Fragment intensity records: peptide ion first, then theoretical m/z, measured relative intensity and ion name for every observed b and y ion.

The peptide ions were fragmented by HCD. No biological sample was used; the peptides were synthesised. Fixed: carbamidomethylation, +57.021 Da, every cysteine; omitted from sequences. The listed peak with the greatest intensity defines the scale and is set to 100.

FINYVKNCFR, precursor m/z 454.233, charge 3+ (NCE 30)
- 175.119 (18.99) "y1";
- 241.613 (3.00) "y3(2+)";
- 261.160 (30.00) "b2";
- 322.187 (21.00) "y2";
- 362.682 (14.00) "y5(2+)";
- 375.203 (27.00) "b3";
- 412.216 (16.00) "y6(2+)";
- 482.218 (81.98) "y3";
- 493.747 (37.01) "y7(2+)";
- 538.266 (11.00) "b4";
- 550.769 (13.00) "y8(2+)";
- 607.311 (4.00) "y9(2+)";
- 637.334 (4.00) "b5";
- 724.356 (100.00) "y5";
- 823.424 (62.99) "y6";
- 986.488 (22.00) "y7";
- 1100.531 (7.00) "y8"

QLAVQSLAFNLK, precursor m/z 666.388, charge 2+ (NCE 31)
- 147.113 (20.00) "y1";
- 242.150 (58.01) "b2";
- 260.197 (13.00) "y2";
- 313.187 (50.00) "b3";
- 374.240 (22.00) "y3";
- 412.255 (15.00) "b4";
- 460.764 (5.00) "y8(2+)";
- 510.298 (6.00) "y9(2+)";
- 521.308 (29.00) "y4";
- 540.314 (3.00) "b5";
- 592.345 (42.99) "y5";
- 705.429 (33.01) "y6";
- 792.461 (100.00) "y7";
- 920.520 (95.02) "y8";
- 1019.588 (54.00) "y9";
- 1090.625 (95.02) "y10";
- 1203.710 (7.00) "y11"

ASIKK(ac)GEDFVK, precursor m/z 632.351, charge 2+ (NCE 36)
- 147.113 (72.02) "y1";
- 159.076 (17.00) "b2";
- 246.181 (31.01) "y2";
- 272.160 (3.00) "b3";
- 393.250 (30.00) "y3";
- 400.255 (3.00) "b4";
- 436.230 (7.00) "b8(2+)";
- 496.774 (37.01) "y8(2+)";
- 508.277 (21.00) "y4";
- 553.316 (10.00) "y9(2+)";
- 570.361 (24.00) "b5";
- 596.832 (8.00) "y10(2+)";
- 637.319 (6.00) "y5";
- 694.341 (66.99) "y6";
- 756.425 (4.00) "b7";
- 864.446 (100.00) "y7";
- 871.452 (35.01) "b8";
- 992.541 (58.01) "y8";
- 1018.520 (15.00) "b9";
- 1105.625 (9.00) "y9";
- 1117.589 (2.00) "b10"

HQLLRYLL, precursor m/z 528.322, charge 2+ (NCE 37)
- 132.102 (54.98) "y1";
- 245.186 (28.00) "y2";
- 266.125 (22.00) "b2";
- 324.701 (16.00) "b5(2+)";
- 564.350 (13.00) "y4";
- 677.434 (38.99) "y5";
- 790.519 (89.99) "y6";
- 811.457 (18.01) "b6";
- 918.577 (100.00) "y7"